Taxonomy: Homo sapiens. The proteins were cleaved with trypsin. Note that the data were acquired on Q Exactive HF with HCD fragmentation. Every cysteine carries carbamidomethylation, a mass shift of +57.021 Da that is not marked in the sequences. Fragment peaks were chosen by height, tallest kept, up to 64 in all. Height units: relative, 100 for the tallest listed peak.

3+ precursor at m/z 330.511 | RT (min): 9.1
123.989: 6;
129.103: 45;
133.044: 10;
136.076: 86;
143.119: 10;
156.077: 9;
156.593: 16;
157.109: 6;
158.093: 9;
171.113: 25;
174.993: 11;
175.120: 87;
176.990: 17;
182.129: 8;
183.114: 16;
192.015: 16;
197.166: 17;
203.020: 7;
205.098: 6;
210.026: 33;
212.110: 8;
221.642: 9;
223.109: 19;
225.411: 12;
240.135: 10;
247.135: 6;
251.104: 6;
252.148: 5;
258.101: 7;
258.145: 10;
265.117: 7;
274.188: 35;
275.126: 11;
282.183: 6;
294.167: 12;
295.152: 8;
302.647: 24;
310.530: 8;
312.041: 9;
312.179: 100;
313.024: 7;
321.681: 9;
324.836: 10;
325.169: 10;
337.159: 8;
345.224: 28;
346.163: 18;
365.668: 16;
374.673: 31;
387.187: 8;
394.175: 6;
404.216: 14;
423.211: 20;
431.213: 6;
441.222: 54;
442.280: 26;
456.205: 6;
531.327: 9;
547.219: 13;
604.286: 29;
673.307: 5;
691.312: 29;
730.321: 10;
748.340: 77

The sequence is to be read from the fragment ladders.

The 3+ precursor ion, m/z 330.511, has neutral mass 988.511 Da.

Stepping through the y ions from the C-terminus, beginning from water plus a proton (19.018):
y1 175.120: +156.102 = R
y2 312.179: +137.059 = H
y3 441.222: +129.043 = E
y4 604.286: +163.064 = Y
y5 691.312: +87.026 = S
y6 748.340: +57.028 = G
Delta mass, final y ion to intact peptide (MH+): 241.18 = possibly K + L/I (order not shown)

The steps fix {241.18}GSYEHR, where a mass stands for residues that they leave open.

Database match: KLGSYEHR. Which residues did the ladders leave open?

Gap 241.18 -> KL (241.179)
Its calculated mass is 988.509 Da, and the precursor gives 988.511.

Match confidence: 99%
Matched peaks: imm(Y) (136.076) | int(LG-CO) (143.119) | y2++ (156.593) | y1-H2O (157.109) | y1-NH3 (158.093) | int(LG) (171.113) | y1 (175.120) | y3-H2O++ (212.110) | int(SY-CO) (223.109) | int(LGS-H2O) (240.135) | int(SY) (251.104) | int(LGS) (258.145) | b3-NH3 (282.183) | y2-H2O (294.167) | y2-NH3 (295.152) | y4++ (302.647) | y2 (312.179) | prec-NH3+++ (324.836) | prec-NH3+++ isotope (325.169) | y5-H2O++ (337.159) | y5++ (346.163) | y6-H2O++ (365.668) | y6++ (374.673) | y3-H2O (423.211) | y7++ (431.213) | y3 (441.222) | y4 (604.286) | y5-H2O (673.307) | y5 (691.312) | y6 (748.340)